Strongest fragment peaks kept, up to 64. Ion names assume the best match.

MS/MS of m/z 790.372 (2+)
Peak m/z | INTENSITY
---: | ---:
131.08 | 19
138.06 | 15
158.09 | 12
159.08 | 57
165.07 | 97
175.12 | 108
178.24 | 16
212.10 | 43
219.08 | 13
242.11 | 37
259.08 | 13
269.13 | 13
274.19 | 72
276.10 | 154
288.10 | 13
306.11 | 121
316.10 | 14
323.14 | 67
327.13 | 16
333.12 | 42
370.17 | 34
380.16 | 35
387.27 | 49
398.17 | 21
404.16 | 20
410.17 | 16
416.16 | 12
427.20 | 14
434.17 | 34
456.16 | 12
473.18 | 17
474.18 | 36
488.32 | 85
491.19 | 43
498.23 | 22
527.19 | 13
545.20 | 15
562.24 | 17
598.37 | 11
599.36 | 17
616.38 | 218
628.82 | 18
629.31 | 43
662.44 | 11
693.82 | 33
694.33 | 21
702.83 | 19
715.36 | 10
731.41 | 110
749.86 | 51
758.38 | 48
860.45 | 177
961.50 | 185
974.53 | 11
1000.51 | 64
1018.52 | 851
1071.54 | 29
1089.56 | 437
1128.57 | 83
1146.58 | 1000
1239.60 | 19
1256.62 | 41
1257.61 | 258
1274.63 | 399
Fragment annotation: 131.08 (a2), 158.09 (y1-17), 159.08 (b2), 175.12 (y1), 219.08 (internal AM[Oxidation]), 242.11 (b3-64), 274.19 (y2), 276.10 (internal M[Oxidation]Q), 288.10 (b3-18), 306.11 (b3), 333.12 (internal M[Oxidation]QG), 370.17 (b4-64), 387.27 (y3), 404.16 (internal AM[Oxidation]QG), 416.16 (b4-18), 427.20 (b5-64), 434.17 (b4), 473.18 (b5-18), 488.32 (y4), 491.19 (b5), 498.23 (b6-64), 545.20 (b6-17), 562.24 (b6), 598.37 (y5-18), 599.36 (y5-17), 616.38 (y5), 628.82 (y12-18(2+)), 629.31 (y12-17(2+)), 702.83 (y13-17(2+)), 731.41 (y6), 758.38 (precursor-64(2+)), 860.45 (y7), 961.50 (y8), 1000.51 (y9-18), 1018.52 (y9), 1071.54 (y10-18), 1089.56 (y10), 1128.57 (y11-18), 1146.58 (y11), 1256.62 (y12-18), 1257.61 (y12-17), 1274.63 (y12)
Leading candidate: SAM[Oxidation]QGAGTEDQTLVR, 99%
Matched intensity: 90%; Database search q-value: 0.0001; Order taken from the database: S1-A2

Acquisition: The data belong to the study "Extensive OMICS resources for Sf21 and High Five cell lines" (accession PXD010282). The study covers Spodoptera frugiperda and Trichoplusia ni. Sample details: strain: High Five; material: cells; extract: tryptic peptides, high pH reversed-phase prefractionated; method: MaxQuant Andromeda peak list, HCD FTMS. The protease here was trypsin. Multiply charged fragments may be listed at their singly charged m/z, since the data were charge-deconvoluted.